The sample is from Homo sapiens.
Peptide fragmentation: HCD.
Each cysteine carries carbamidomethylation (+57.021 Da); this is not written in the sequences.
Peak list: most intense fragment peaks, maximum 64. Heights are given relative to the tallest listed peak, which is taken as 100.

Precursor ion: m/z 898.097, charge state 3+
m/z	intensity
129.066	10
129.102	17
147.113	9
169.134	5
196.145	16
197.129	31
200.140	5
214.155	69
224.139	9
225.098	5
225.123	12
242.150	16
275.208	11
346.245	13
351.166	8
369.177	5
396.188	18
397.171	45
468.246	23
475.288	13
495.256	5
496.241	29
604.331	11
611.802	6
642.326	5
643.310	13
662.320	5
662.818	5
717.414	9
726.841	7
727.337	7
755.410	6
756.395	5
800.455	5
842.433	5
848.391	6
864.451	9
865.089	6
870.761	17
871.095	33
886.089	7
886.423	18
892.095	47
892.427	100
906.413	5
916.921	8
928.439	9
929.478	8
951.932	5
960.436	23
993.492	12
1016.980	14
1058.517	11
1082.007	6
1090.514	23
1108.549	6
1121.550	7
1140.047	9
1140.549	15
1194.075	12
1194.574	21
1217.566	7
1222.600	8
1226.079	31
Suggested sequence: QIGDVFISHSQEETQEM[Oxidation]LEEAKK (0.99)
Molecular formula: C114H182N30O43S
Theoretical neutral mass: 2691.2698 Da
Explained intensity: 80%
Protein match: Prefoldin subunit 4 (PFDN4, Q9NQP4)
Location: 70-92
Order not fixed by the main ion series: Q1-I2, G3-D4, S10-E13
Ions assigned: 129.10 -> y1-H2O, 147.11 -> y1, 200.14 -> int(AK), 214.16 -> a2, 224.14 -> b2-H2O, 225.10 -> int(SH), 225.12 -> b2-NH3, 242.15 -> b2, 275.21 -> y2, 346.25 -> y3, 396.19 -> b4-H2O, 397.17 -> b4-NH3, 475.29 -> y4, 495.26 -> b5-H2O, 496.24 -> b5-NH3, 604.33 -> y5, 611.80 -> y10 2+, 642.33 -> b6-H2O, 643.31 -> b6-NH3, 662.32 -> b12-H2O 2+, 662.82 -> b12-NH3 2+, 717.41 -> y6, 726.84 -> b13-H2O 2+, 727.34 -> b13-NH3 2+, 755.41 -> b7-H2O, 756.40 -> b7-NH3, 800.46 -> y7-CH4SO, 842.43 -> b8-H2O, 848.39 -> y14 2+, 864.45 -> y7, 892.10 -> parent-H2O 3+, 892.43 -> parent-NH3 3+, 906.41 -> b16-NH3 2+, 916.92 -> y15 2+, 928.44 -> y16-CH4SO 2+, 951.93 -> y16-NH3 2+, 960.44 -> y16 2+, 993.49 -> y8, 1016.98 -> y17 2+, 1058.52 -> y18-CH4SO 2+, 1082.01 -> y18-NH3 2+, 1090.51 -> y18 2+, 1121.55 -> y9, 1140.05 -> y19 2+, 1140.55 -> y19 2+ iso1, 1194.08 -> y21-CH4SO 2+, 1194.57 -> y21-CH4SO 2+ iso1, 1217.57 -> y21-NH3 2+, 1222.60 -> y10, 1226.08 -> y21 2+